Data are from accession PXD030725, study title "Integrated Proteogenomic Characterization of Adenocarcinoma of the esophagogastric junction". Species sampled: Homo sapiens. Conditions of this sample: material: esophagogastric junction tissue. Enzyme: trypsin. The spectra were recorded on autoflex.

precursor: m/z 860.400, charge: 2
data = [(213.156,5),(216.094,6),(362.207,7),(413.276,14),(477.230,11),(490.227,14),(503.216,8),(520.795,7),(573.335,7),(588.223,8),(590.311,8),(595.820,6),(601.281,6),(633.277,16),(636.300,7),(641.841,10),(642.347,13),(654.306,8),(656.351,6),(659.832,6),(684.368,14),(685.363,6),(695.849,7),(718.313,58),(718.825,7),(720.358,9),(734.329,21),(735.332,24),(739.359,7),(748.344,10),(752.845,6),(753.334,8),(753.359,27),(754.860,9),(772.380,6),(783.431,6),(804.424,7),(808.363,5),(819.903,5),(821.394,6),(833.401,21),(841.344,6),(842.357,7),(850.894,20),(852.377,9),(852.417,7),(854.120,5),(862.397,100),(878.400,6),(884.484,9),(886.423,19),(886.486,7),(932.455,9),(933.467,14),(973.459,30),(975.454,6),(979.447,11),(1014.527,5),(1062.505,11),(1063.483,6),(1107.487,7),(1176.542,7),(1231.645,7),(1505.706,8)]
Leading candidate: DQFVC(cam)GETVPAPSANK
How sure: 0.90
Modified residues: carbamidomethylation on C5
Elemental formula: C73H114N20O26S
Theoretical neutral mass: 1718.7934 Da
Intensity explained: 6%
Bond coverage: 4 of 15
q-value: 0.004
Source protein: Diphthamide biosynthesis protein 3 (DPH3, Q96FX2)
Taxon: Homo sapiens
Matched peaks: 216.094: a_2, 490.227: b_4, 684.368: y_7, 783.431: y_8, 884.484: y_9